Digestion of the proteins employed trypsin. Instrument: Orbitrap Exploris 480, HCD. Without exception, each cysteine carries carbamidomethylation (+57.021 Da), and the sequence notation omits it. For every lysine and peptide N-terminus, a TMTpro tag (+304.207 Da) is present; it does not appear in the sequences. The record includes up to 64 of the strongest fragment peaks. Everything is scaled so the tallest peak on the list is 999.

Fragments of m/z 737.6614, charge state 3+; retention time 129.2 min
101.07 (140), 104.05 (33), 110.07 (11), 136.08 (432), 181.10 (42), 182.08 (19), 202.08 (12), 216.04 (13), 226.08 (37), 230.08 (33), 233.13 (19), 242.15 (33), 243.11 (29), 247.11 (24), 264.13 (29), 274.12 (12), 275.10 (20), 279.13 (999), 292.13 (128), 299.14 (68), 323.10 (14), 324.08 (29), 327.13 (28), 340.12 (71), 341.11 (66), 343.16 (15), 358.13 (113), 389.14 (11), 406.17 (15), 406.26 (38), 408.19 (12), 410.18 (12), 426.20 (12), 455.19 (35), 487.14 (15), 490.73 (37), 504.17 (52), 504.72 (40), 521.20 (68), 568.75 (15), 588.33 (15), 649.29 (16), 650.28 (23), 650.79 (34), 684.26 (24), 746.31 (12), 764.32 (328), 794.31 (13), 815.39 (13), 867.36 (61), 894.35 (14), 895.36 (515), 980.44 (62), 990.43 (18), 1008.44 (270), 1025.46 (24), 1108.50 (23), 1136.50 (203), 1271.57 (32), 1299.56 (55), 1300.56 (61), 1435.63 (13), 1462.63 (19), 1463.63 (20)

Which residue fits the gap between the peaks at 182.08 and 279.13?
A difference of 97.05 is observed; it matches proline (P), residue mass 97.05.

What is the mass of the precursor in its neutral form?
2209.962 Da, obtained as 3 × (m/z − 1.00728).

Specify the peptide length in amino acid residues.
14 residues in total.

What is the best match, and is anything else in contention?
1. TY(+79.97)DMIQYYQNDIPY [very strong]

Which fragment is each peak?
279.13 = y2; 895.36 = b4; 136.08 = immonium Y; 764.32 = b3; 1008.44 = b5; 1136.50 = b6; 101.07 = immonium Q; 292.13 = int QY; 358.13 = int QND; 521.20 = int YQND; 299.14 = int YY-CO; 980.44 = a5; 1300.56 = b7 isotope; 867.36 = a4; 1299.56 = b7; 406.26 = b1; 455.19 = int QYY; 104.05 = immonium M; 230.08 = int ND; 242.15 = int IQ; 1271.57 = a7; 264.13 = int QY-CO; 243.11 = int QN; 327.13 = int YY; 1108.50 = a6; 1463.63 = b8 isotope; 182.08 = y1; 1462.63 = b8; 990.43 = b5-H2O; 649.29 = b2; 343.16 = int NDI; 406.17 = int YQN; 216.04 = immonium Y(ph); 202.08 = int ND-CO; 746.31 = b3-H2O

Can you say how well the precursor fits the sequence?
Calc. m/z 737.6607, error +0.9 ppm.

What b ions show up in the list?
b1, b2, b3, b4, b5, b6, b7 and b8.